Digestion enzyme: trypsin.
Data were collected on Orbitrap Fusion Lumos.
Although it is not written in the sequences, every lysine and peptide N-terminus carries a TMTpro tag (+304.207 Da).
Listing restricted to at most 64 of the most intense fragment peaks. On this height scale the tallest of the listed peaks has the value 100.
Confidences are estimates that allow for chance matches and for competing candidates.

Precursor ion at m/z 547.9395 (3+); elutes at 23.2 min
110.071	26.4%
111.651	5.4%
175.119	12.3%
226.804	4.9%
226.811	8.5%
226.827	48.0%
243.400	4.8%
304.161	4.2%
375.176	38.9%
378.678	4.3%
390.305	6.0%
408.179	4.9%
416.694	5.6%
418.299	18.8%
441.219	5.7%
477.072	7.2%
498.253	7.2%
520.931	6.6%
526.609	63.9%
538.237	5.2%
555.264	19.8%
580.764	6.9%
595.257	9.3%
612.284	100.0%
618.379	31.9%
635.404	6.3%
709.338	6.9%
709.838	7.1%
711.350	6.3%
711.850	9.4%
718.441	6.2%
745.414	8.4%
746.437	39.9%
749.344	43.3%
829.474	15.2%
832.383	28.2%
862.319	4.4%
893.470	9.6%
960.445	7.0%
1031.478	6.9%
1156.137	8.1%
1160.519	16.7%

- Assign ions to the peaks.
  175.119 -> y1; 304.161 -> y2; 441.219 -> y3; 555.264 -> y5; 612.284 -> y6; 749.344 -> y7; 375.176 -> y7²⁺; 418.299 -> b1; 618.379 -> b3; 746.437 -> b4; 893.470 -> b5; 538.237 -> y5-NH3; 595.257 -> y6-NH3; 832.383 -> y8-CH4SO; 960.445 -> y9-CH4SO; 1031.478 -> y10-CH4SO; 1160.519 -> y11-CH4SO; 829.474 -> b5-CH4SO; 390.305 -> a1; 718.441 -> a4; 526.609 -> parent-CH4SO³⁺; 110.071 -> immonium H

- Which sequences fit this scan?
  1. IEAQM[+15.9949]HGGGHER (prob. 99%)

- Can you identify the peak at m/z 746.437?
  Identity of m/z 746.437: b4 - the first 4 residues (IEAQ), charge 1+.

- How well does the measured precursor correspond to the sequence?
  Error -2.9 ppm vs. calculated m/z 547.9411.